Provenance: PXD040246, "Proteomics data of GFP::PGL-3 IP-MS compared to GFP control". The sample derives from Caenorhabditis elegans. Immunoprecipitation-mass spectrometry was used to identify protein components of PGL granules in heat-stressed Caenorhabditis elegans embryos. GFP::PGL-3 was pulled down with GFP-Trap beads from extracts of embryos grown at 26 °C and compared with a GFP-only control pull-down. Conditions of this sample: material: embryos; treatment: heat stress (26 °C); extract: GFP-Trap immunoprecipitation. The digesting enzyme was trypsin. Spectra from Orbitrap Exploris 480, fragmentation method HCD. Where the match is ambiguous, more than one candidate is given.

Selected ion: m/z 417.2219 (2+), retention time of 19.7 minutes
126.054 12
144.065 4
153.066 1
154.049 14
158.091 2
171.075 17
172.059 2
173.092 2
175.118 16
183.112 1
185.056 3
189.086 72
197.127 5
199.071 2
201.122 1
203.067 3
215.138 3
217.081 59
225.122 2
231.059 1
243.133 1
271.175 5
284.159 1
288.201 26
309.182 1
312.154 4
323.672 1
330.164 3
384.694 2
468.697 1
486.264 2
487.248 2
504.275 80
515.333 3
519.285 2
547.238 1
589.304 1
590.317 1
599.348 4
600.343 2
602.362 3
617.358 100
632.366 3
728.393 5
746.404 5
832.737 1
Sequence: SEISELR
Assignment confidence: 65%
Competing matches: SEITDLR 5%; something else 30%
Another sequence also explains some of the peaks.
Annotated peaks for the first candidate: 158.09 -> y1-NH3, 175.12 -> y1, 183.11 -> internal IS-H2O, 189.09 -> a2, 199.07 -> b2-H2O, 201.12 -> internal IS, 215.14 -> internal EI-CO, 217.08 -> b2, 225.12 -> internal EI-H2O, 243.13 -> internal EI, 271.18 -> y2-NH3, 288.20 -> y2, 309.18 -> y5(2+), 312.15 -> b3-H2O, 330.16 -> b3, 486.26 -> y4-H2O, 487.25 -> y4-NH3, 504.28 -> y4, 599.35 -> y5-H2O, 617.36 -> y5, 728.39 -> y6-H2O, 746.40 -> y6